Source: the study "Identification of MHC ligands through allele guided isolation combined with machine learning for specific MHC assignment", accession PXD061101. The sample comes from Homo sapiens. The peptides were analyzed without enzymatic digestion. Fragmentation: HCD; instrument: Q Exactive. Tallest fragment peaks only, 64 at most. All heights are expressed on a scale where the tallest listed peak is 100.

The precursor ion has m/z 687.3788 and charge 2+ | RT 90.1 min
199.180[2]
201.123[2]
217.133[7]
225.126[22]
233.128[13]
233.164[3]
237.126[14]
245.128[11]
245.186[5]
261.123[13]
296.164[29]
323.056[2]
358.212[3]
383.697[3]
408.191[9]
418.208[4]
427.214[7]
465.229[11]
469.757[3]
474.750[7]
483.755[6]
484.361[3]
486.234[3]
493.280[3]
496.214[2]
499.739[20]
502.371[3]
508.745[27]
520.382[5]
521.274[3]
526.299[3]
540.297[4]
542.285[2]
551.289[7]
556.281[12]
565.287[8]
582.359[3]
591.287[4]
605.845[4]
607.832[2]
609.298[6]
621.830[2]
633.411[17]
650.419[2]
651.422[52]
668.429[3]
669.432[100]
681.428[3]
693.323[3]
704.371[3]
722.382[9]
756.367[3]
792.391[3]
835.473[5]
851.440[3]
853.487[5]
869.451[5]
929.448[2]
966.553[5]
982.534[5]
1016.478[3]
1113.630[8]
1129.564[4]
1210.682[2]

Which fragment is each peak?
245.186 -> y2 +IL | 582.359 -> y5 +HSL | 681.428 -> y6 +V | 966.553 -> y9 +IGD | 1113.630 -> y10 +F | 1210.682 -> y11 +P | 605.845 -> y11++ | 261.123 -> b2 +YP | 408.191 -> b3 +F | 521.274 -> b4 +I | 693.323 -> b6 +GD | 792.391 -> b7 +V | 929.448 -> b8 +H | 465.229 -> b8++ | 1016.478 -> b9 +S | 508.745 -> b9++ | 1129.564 -> b10 +L | 565.287 -> b10++ | 621.830 -> b11++ +I | 835.473 -> y8-H2O | 499.739 -> b9-H2O++ | 556.281 -> b10-H2O++ | 233.128 -> a2 | 493.280 -> a4 | 358.212 -> internal PFI

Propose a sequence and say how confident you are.
YPFIGDVHSLIL (99%)

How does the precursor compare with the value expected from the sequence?
The computed m/z is 687.3768; the error is therefore +2.9 ppm.